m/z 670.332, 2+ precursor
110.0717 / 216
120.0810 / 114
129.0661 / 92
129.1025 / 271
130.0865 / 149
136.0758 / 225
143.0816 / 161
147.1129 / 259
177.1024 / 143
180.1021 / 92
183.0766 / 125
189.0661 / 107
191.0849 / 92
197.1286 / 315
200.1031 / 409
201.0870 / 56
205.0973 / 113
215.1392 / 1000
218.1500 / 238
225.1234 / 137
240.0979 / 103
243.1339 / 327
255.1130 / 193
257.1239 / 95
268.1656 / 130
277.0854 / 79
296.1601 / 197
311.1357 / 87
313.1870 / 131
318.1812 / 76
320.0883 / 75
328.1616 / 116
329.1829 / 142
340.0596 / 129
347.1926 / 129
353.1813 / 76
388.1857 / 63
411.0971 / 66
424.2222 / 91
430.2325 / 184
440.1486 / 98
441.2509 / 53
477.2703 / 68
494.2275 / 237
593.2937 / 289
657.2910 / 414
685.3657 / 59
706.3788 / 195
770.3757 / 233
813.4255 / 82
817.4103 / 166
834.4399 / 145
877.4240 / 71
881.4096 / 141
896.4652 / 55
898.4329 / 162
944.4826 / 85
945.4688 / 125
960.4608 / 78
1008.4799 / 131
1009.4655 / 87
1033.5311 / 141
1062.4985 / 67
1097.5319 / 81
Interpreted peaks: [(129.1025, "y1-H2O"), (130.0865, "y1-NH3"), (136.0758, "immonium Y"), (147.1129, "y1"), (183.0766, "EA-H2O internal"), (200.1031, "AQ internal"), (201.0870, "EA internal"), (215.1392, "a2"), (218.1500, "y2"), (225.1234, "b2-H2O"), (243.1339, "b2"), (257.1239, "QQ internal"), (277.0854, "M[Oxidation]E internal"), (296.1601, "b3-H2O"), (313.1870, "LAQ internal"), (328.1616, "AQQ internal"), (329.1829, "y3-H2O"), (347.1926, "y3"), (424.2222, "b4-H2O"), (430.2325, "y4-CH4SO"), (440.1486, "YM[Oxidation]E internal"), (494.2275, "y4"), (593.2937, "y5-CH4SO"), (657.2910, "y5"), (706.3788, "y6-CH4SO"), (770.3757, "y6"), (834.4399, "y7-CH4SO"), (881.4096, "y7-NH3"), (898.4329, "y7"), (1008.4799, "y8-H2O"), (1009.4655, "y8-NH3"), (1033.5311, "y9-CH4SO"), (1097.5319, "y9")]
Best match: ELAQQIYM[Oxidation]EAK, probability 99%
Molecular formula: C58H94N14O20S
Share of listed intensity explained: 67%
Backbone bonds with an ion: 8 of 10
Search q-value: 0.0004
Neutral mass: 1338.649 Da

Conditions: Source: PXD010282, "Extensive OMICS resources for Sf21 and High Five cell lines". Species in the dataset: Spodoptera frugiperda and Trichoplusia ni. The sample: strain: Sf21; material: cells; extract: tryptic peptides, high pH reversed-phase prefractionated; method: MaxQuant Andromeda peak list, HCD FTMS. Proteolysis: trypsin. Multiply charged fragments may be listed at their singly charged m/z, since the data were charge-deconvoluted.